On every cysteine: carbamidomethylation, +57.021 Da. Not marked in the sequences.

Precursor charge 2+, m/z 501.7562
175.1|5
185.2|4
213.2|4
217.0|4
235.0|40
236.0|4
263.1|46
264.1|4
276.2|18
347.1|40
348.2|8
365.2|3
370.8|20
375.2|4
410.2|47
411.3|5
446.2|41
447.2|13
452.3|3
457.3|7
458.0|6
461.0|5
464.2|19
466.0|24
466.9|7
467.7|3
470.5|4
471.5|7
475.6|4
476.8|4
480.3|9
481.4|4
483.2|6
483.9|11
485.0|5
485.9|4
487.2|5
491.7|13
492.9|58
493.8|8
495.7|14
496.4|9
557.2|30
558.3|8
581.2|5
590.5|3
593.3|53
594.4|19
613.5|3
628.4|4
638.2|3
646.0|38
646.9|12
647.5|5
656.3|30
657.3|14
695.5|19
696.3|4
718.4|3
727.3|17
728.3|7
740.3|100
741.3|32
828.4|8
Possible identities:
* DFFFVATR (0.99)
Mods: none; Chemical formula: C49H67N11O12; Theoretical neutral mass: 1001.4971 Da; Share of listed intensity explained: 68%; Cleavages seen: 6 of 7; Taxon: Eubacterium limosum
Annotation: y1 175.1; a2 235.0; b2 263.1; y2 276.2; y3 347.1; y6²⁺ 370.8; b3 410.2; b3 M+1 411.3; y4 446.2; y4 M+1 447.2; prec-H2O²⁺ 492.9; b4 557.2; b4 M+1 558.3; y5 593.3; y5 M+1 594.4; b5-H2O 638.2; b5 656.3; b5 M+1 657.3; b6 727.3; b6 M+1 728.3; y6 740.3; y6 M+1 741.3; b7 828.4

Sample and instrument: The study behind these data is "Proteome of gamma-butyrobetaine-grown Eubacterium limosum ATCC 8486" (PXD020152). Derived from Eubacterium limosum. Conditions of this sample: strain: ATCC 8486; genome: CP019962.1; material: cells; treatment: gamma-butyrobetaine as growth substrate; dose: 50 mM; medium: defined anaerobic low salt medium. For digestion, trypsin was used. Measured on Orbitrap Fusion. Fragment tolerance: 0.5 m/z.